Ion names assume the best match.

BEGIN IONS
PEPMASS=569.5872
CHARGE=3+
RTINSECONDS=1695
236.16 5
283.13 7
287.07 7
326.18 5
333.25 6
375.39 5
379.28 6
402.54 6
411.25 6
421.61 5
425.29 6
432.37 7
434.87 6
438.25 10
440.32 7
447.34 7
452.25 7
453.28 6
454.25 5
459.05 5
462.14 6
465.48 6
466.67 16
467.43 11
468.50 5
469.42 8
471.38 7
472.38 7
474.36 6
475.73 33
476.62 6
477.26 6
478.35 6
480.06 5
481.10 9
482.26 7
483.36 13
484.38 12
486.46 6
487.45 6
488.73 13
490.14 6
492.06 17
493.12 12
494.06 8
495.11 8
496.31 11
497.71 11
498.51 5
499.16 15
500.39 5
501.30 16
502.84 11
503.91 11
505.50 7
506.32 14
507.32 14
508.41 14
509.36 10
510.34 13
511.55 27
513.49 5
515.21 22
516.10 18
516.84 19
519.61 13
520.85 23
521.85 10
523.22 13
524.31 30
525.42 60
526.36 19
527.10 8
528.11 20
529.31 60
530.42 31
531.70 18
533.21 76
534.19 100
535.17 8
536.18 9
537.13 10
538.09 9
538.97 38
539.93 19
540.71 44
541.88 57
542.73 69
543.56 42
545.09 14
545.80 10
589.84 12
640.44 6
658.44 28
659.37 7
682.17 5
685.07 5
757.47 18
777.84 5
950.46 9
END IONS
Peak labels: 333.25 (y3 +GEK), 432.37 (y4 +V), 529.31 (y5 +P), 658.44 (y6 +E), 757.47 (y7 +V), 502.84 (y13^3+), 411.25 (b8^2+), 950.46 (b9 +E), 475.73 (b9^2+), 525.42 (b10^2+ +V), 589.84 (b11^2+ +E), 659.37 (y6 13C)
Peptide: GSGHPAY(+79.97)AEVEPVGEK (prob. 95%)
Mods: phosphorylation on Y7; Calculated monoisotopic mass: 1705.7349 Da; Precursor mass error: +2.9 ppm; Intensity explained: 17%; Bond coverage: 7 of 15; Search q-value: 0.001; Protein match: Plexin domain-containing protein 2 (PLXDC2, Q6UX71); Residues: 505-520; Protein's organism: Homo sapiens; Precursor neutral mass: 1705.740 Da; Stretches of unproven order: G1-G3, H4-A8, G14-K16

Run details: The sample was obtained from Homo sapiens. Cleaved with trypsin. Acquired on LTQ Orbitrap Velos with CID. Fragment m/z values are accurate only to about 0.5.